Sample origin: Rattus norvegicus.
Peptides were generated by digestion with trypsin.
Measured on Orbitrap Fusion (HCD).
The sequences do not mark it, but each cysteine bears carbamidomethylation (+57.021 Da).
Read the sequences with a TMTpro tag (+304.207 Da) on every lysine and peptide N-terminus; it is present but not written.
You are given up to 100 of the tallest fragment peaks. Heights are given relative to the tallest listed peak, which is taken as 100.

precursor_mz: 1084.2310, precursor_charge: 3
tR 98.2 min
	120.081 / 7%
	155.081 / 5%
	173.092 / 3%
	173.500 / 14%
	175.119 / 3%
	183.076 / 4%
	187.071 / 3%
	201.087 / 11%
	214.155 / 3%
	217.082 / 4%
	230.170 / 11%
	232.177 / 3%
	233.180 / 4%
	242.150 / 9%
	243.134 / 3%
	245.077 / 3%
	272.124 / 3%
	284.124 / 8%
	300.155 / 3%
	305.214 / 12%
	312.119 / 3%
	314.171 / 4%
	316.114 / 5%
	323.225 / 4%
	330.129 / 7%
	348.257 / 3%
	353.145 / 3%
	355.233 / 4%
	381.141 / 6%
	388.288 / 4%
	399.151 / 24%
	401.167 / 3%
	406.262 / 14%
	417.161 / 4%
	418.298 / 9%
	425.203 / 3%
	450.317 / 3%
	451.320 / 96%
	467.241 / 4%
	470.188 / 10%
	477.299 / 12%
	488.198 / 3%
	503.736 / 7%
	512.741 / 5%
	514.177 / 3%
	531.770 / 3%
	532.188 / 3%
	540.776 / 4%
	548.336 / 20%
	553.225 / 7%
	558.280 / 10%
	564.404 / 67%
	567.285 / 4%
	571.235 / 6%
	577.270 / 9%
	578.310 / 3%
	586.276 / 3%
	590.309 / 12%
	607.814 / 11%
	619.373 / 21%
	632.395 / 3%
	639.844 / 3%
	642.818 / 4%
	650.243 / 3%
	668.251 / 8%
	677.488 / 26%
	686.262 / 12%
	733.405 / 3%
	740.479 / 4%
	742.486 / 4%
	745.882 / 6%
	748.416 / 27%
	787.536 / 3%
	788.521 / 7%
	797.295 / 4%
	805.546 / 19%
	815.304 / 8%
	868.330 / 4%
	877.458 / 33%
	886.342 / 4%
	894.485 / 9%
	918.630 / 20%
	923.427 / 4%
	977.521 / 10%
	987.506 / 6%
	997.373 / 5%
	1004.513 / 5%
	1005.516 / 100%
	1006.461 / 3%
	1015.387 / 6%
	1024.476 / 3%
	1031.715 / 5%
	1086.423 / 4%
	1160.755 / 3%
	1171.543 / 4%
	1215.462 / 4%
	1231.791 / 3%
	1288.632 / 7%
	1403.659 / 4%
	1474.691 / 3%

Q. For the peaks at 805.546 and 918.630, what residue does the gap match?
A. The two peaks differ by 113.084; this matches leucine or isoleucine (L/I), residue mass 113.084.

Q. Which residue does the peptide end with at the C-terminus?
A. Lysine, symbol K.

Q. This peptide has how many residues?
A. Number of residues: 25.

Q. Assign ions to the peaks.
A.
* 451.320 = y1
* 564.404 = y2
* 677.488 = y3
* 805.546 = y4
* 918.630 = y5
* 1031.715 = y6
* 1160.755 = y7
* 1231.791 = y8
* 406.262 = b1
* 477.299 = b2
* 548.336 = b3
* 619.373 = b4
* 748.416 = b5
* 877.458 = b6
* 1005.516 = b7
* 1288.632 = b10
* 1403.659 = b11
* 1474.691 = b12
* 787.536 = y4-H2O
* 788.521 = y4-NH3
* 987.506 = b7-H2O
* 977.521 = a7
* 155.081 = int. PG
* 173.092 = int. AT
* 183.076 = int. AE-H2O
* 187.071 = int. GE
* 201.087 = int. AE
* 214.155 = int. IQ-CO
* 217.082 = int. TD
* 242.150 = int. IQ
* 243.134 = int. EI
* 245.077 = int. ED
* 272.124 = int. AAE
* 284.124 = int. PGE
* 312.119 = int. AEE-H2O
* 314.171 = int. AEI
* 316.114 = int. EDA
* 330.129 = int. AEE
* 355.233 = int. IIQ
* 399.151 = int. PGED
* 401.167 = int. AAEE
* 417.161 = int. EDAT
* 470.188 = int. PGEDA
* 571.235 = int. PGEDAT
* 305.214 = tag ion

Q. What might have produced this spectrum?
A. TAAAEEQPGEDATDEAEAEIIQLLK 99%

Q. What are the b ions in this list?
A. b1, b2, b3, b4, b5, b6, b7, b10, b11 and b12.